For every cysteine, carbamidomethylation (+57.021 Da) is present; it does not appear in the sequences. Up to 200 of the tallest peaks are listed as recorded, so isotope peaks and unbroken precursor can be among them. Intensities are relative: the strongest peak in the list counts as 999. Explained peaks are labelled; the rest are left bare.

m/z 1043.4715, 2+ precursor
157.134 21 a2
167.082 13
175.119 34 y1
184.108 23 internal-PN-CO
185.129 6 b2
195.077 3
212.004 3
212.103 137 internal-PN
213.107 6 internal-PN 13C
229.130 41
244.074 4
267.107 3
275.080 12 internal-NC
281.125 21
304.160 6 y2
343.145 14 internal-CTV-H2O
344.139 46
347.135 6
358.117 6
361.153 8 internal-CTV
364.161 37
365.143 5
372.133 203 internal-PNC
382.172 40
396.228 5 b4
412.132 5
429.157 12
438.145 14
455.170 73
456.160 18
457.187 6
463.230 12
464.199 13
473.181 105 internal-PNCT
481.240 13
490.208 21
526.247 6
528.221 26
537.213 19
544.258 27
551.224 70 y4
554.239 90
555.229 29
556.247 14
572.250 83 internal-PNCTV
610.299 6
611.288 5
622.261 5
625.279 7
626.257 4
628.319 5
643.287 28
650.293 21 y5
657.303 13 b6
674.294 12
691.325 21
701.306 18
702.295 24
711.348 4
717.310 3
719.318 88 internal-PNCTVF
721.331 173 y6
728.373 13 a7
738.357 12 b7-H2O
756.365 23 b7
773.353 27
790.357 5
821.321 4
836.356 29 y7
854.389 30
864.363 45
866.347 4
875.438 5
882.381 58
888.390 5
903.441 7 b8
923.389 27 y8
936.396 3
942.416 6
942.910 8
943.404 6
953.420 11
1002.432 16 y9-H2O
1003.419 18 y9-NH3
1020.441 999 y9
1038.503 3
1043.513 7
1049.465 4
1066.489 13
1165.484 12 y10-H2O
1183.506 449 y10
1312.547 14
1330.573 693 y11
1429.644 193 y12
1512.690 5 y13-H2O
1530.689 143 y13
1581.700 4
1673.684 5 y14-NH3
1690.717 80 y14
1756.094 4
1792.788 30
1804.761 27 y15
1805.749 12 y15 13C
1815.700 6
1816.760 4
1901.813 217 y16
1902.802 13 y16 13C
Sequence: ALPNCTVFYPSDAVSCER (confident, 99%)
Elemental formula: C89H136N24O30S2
Matched intensity: 79%

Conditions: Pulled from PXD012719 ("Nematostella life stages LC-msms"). Sample organism: Nematostella vectensis. Digest: trypsin. The mass spectrometer used for acquisition was Q Exactive. Note that fragments of known charge are reported as if singly charged.